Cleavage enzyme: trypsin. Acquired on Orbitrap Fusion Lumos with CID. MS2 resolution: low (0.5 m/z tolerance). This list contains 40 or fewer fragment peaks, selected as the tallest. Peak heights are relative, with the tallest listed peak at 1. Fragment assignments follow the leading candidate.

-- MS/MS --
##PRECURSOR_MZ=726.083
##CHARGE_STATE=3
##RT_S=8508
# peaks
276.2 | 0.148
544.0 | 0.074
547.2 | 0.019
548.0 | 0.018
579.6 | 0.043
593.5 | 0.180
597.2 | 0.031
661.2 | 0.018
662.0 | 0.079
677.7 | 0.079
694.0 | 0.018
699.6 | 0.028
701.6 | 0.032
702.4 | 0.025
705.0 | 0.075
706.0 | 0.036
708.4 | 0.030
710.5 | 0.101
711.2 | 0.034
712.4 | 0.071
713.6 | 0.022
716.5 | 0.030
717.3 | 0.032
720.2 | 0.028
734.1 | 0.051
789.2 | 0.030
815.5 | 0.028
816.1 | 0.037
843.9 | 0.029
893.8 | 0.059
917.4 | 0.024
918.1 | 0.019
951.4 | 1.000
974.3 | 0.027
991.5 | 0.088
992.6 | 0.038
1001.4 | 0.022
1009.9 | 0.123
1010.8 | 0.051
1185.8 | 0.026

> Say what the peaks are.
y2	276.2
y6	710.5
y9	991.5
y12^2+	789.2
b5^2+	544.0
b6	1185.8
b6^2+	593.5
b8^2+	677.7
b9^2+	734.1
b10^2+	815.5
b12^2+	893.8
b13^2+	951.4
b4-17	712.4
prec-18^3+	720.2
y9 iso1	992.6

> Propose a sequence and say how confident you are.
1. [+229.1629]-LQEEK[+229.1629]VPAIYGVDTR (99%)

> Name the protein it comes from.
Carbamoyl-phosphate synthase [ammonia], mitochondrial (Cps1, P07756), residues 153 to 167.